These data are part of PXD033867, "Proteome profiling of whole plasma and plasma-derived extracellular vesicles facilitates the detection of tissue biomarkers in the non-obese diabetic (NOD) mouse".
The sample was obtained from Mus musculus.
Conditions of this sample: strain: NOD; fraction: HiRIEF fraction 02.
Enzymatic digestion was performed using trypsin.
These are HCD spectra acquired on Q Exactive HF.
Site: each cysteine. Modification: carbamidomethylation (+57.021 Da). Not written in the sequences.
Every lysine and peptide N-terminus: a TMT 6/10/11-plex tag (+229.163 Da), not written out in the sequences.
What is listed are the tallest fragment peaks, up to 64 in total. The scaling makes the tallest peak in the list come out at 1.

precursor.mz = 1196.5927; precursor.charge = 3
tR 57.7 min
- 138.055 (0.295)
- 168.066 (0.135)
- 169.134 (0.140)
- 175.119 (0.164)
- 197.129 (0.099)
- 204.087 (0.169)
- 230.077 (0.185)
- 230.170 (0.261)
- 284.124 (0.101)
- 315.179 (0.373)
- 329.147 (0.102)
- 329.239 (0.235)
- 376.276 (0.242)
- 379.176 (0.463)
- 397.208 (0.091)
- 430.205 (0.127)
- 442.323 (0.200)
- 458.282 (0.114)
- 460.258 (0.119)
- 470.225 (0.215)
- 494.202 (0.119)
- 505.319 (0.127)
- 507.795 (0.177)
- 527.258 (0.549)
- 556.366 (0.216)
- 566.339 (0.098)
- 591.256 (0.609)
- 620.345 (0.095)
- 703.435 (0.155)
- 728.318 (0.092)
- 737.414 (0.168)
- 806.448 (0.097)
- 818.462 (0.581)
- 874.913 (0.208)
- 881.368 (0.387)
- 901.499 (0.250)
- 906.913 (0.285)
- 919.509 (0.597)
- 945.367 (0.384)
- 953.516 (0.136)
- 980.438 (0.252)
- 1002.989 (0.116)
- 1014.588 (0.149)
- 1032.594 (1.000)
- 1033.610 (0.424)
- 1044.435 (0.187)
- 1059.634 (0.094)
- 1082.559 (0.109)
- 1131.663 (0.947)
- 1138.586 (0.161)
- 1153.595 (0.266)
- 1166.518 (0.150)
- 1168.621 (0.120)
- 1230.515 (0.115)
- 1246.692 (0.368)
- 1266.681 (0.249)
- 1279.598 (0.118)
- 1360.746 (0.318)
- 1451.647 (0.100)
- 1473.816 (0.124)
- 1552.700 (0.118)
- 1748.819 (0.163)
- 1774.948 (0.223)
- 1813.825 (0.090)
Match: VLNFDTLVDNISVDPVTGDLWVGCHPN[Deamidated]GM[Oxidation]R via the M+1 peak - strong, 90%
Molecular formula: C154[13C]4H245N40[15N]O50S2 | From protein: Serum paraoxonase/arylesterase 1 (Pon1, P52430) | Protein positions: 261-290
Peak labels:
- 138.055 (0.295) ?
- 168.066 (0.135) ?
- 169.134 (0.140) int(PV-CO)
- 175.119 (0.164) y(1)
- 197.129 (0.099) int(PV)
- 204.087 (0.169) ?
- 230.077 (0.185) int(DN)
- 230.170 (0.261) cleaved tag
- 284.124 (0.101) ?
- 315.179 (0.373) y(3)-CH4SO
- 329.147 (0.102) int(VDN)
- 329.239 (0.235) b(1)
- 376.276 (0.242) ?
- 379.176 (0.463) y(3)
- 397.208 (0.091) ?
- 430.205 (0.127) y(4)-CH4SO
- 442.323 (0.200) b(2)
- 458.282 (0.114) ?
- 460.258 (0.119) ?
- 470.225 (0.215) int(PVTGD)
- 494.202 (0.119) y(4)
- 505.319 (0.127) ?
- 507.795 (0.177) ?
- 527.258 (0.549) y(5)-CH4SO
- 556.366 (0.216) b(3)
- 566.339 (0.098) ?
- 591.256 (0.609) y(5)
- 620.345 (0.095) ?
- 703.435 (0.155) b(4)
- 728.318 (0.092) y(6)
- 737.414 (0.168) ?
- 806.448 (0.097) ?
- 818.462 (0.581) b(5)
- 874.913 (0.208) y(16)-CH4SO^2
- 881.368 (0.387) y(8)-CH4SO
- 901.499 (0.250) b(6)-H2O
- 906.913 (0.285) y(16)^2
- 919.509 (0.597) b(6)
- 945.367 (0.384) y(8)
- 953.516 (0.136) ?
- 980.438 (0.252) y(9)-CH4SO
- 1002.989 (0.116) ?
- 1014.588 (0.149) b(7)-H2O
- 1032.594 (1.000) b(7)
- 1033.610 (0.424) ?
- 1044.435 (0.187) y(9)
- 1059.634 (0.094) ?
- 1082.559 (0.109) ?
- 1131.663 (0.947) b(8)
- 1138.586 (0.161) ?
- 1153.595 (0.266) ?
- 1166.518 (0.150) y(10)-CH4SO
- 1168.621 (0.120) ?
- 1230.515 (0.115) y(10)
- 1246.692 (0.368) b(9)
- 1266.681 (0.249) ?
- 1279.598 (0.118) y(11)-CH4SO
- 1360.746 (0.318) ?
- 1451.647 (0.100) y(13)-CH4SO
- 1473.816 (0.124) b(11)
- 1552.700 (0.118) y(14)-CH4SO
- 1748.819 (0.163) y(16)-CH4SO
- 1774.948 (0.223) b(14)
- 1813.825 (0.090) ?